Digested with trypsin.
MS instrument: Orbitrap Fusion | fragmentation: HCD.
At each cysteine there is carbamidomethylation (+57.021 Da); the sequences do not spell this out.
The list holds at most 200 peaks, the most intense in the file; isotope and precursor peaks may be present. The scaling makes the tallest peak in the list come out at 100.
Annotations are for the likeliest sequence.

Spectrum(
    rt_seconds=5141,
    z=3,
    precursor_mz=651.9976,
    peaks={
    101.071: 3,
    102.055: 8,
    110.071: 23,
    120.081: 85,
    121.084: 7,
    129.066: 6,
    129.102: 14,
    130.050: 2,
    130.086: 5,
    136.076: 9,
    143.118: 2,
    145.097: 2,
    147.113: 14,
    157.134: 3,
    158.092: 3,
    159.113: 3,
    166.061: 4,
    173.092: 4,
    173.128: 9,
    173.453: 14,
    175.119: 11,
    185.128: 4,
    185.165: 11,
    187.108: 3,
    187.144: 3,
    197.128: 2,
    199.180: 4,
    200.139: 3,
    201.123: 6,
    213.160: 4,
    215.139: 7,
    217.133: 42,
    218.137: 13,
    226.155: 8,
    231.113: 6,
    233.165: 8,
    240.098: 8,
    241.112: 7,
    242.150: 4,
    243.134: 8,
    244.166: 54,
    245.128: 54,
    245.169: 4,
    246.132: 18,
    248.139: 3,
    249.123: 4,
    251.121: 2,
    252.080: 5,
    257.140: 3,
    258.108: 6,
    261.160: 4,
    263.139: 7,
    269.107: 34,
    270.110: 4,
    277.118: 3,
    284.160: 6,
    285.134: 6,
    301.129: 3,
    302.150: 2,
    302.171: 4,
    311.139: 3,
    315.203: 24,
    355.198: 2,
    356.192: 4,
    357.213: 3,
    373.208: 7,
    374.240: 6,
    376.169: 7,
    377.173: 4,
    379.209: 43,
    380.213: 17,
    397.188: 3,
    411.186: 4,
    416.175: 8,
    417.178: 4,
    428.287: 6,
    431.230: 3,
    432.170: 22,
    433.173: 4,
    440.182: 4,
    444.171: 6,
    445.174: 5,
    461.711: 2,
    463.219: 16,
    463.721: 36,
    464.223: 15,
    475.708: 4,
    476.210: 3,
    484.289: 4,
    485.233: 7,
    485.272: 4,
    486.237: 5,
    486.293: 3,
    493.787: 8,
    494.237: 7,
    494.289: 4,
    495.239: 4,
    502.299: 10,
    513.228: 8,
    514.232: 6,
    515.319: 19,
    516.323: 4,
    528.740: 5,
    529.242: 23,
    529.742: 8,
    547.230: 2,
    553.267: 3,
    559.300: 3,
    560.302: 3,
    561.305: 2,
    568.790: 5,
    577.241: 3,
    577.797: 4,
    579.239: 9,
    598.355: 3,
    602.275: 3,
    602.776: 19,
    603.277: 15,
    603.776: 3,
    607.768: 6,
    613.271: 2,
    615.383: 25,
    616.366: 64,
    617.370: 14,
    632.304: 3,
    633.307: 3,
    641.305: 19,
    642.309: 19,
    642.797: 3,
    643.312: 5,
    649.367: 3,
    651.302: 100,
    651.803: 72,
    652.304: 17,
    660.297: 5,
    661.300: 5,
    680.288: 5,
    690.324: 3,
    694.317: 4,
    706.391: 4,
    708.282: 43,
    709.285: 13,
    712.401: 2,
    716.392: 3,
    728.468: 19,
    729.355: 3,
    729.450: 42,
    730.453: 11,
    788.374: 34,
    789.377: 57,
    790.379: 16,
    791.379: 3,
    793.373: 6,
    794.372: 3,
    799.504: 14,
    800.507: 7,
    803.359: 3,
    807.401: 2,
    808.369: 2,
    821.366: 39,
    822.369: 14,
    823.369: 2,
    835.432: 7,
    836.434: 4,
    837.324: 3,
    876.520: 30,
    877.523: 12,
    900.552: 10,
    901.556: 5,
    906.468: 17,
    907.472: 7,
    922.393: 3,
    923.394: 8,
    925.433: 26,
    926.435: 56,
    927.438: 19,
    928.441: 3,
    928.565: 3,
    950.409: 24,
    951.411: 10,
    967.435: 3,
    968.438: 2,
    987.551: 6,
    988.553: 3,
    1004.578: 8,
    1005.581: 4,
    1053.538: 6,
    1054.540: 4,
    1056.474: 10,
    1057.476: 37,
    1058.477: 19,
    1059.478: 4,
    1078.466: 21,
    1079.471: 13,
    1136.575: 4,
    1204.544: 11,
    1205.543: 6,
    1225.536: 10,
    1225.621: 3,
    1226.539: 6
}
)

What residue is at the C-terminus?
K (lysine).

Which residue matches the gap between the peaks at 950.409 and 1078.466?
Measured gap 128.057 versus residue mass 128.059: a match to glutamine (Q).

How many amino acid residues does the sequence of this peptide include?
Residue count: 16.

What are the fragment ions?
y1 +K 147.113 | y2 +P 244.166 | y3 +A 315.203 | y4 +I 428.287 | y5 +S 515.319 | y6 +T 616.366 | y7 +I 729.450 | y8 +F 876.520 | y9 +Q 1004.578 | b2 +MH 269.107 | b3 +Y 432.170 | b4 +F 579.239 | b5 +E 708.282 | b6 +L 821.366 | b6++ 411.186 | b7 +E 950.409 | b7++ 475.708 | b8 +Q 1078.466 | b9 +F 1225.536 | b9++ 613.271 | y1-H2O 129.102 | y1-NH3 130.086 | y2-H2O 226.155 | y6-H2O 598.355 | y9-NH3 987.551 | y9-H2O++ 493.787 | b6-H2O 803.359 | a2 241.112 | a5 680.288 | a6 793.373 | int(IA-CO) 157.134 | int(SI-CO) 173.128 | int(IA) 185.128 | int(IT-CO) 187.144 | int(IT-H2O) 197.128 | int(SI) 201.123 | int(IT) 215.139 | int(FI-CO) 233.165 | int(EQ-H2O) 240.098 | int(EL) 243.134 | int(FE-CO) 249.123 | int(EQ) 258.108 | int(FI) 261.160 | int(FE) 277.118 | int(ITS-H2O) 284.160 | int(HY) 301.129 | int(ITS) 302.171 | int(YF) 311.139 | int(TSIA) 373.208 | int(YFE) 440.182 | int(YFEL) 553.267 | int(HYFE) 577.241 | immonium Q 101.071 | immonium E 102.055 | immonium H 110.071 | immonium F 120.081 | immonium Y 136.076 | immonium F isotope 121.084 | y2 isotope 245.169 | b2 isotope 270.110 | b3 isotope 433.173 | b7++ isotope 476.210 | y9-H2O++ isotope 494.289 | y5 isotope 516.323 | y6 isotope 617.370 | b5 isotope 709.285 | y7 isotope 730.453 | a6 isotope 794.372 | b6 isotope 822.369 | b6 2nd isotope 823.369 | y8 isotope 877.523 | b7 isotope 951.411 | y9-NH3 isotope 988.553 | y9 isotope 1005.581 | b8 isotope 1079.471 | b9 isotope 1226.539

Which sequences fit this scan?
MHYFELEQFITSIAPK
Certainty: 99%